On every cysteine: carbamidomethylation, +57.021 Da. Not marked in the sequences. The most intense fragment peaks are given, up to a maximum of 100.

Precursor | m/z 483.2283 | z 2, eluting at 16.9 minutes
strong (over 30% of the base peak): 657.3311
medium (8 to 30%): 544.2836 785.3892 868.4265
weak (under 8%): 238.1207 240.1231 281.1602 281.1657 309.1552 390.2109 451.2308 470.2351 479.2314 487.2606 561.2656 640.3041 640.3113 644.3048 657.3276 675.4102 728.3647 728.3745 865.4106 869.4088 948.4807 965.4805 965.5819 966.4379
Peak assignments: 561.2656 = y5; 451.2308 = precursor-64^2+
First choice: GVTM[Oxidation]QNSGR
Confidence in the match: low
Measured neutral mass: 964.442 Da

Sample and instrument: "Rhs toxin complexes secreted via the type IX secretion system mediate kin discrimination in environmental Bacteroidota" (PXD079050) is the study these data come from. The sample comes from Chryseobacterium nematophagum. Experimental condition: material: culture supernatant (secreted proteins); genotype: wild type; time: overnight culture; extract: TCA precipitation. Enzymatic digestion was performed using trypsin. Data acquired on timsTOF HT.